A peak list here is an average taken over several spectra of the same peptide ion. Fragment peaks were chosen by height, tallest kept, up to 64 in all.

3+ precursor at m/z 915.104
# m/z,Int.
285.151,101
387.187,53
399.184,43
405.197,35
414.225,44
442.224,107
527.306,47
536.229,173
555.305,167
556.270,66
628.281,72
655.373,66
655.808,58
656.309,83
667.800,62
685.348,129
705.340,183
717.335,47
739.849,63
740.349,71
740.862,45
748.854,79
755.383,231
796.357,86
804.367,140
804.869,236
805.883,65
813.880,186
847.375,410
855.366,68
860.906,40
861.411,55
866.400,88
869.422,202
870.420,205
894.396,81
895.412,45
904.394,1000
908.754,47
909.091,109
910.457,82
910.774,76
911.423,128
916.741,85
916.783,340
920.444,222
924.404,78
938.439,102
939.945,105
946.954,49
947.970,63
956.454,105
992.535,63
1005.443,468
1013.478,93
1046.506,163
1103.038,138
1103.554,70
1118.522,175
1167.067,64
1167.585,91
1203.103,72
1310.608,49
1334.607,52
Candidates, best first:
- ALEQLEANSGPAEVSELTGPDVMEEK | 0.99
PTMs: none; Elemental formula: C115H187N29O46S; Order not fixed by the main ion series: A1-Q4, E6-A7, P11-E13, S15-E16, P20-V22, E24-K26
Interpreted peaks:
405.197 → y3
536.229 → y4
847.375 → y7
904.394 → y8
1005.443 → y9
1118.522 → y10
1334.607 → y12
667.800 → y12++
717.335 → y13++
442.224 → b4
555.305 → b5
755.383 → b7
869.422 → b8
956.454 → b9
1013.478 → b10
1310.608 → b13
387.187 → y3-H2O
938.439 → b9-H2O
414.225 → a4
527.306 → a5
909.091 → parent-H2O+++
870.420 → b8 13C

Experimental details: The sample was sourced from Zea mays. For these spectra the fragmentation method was CID.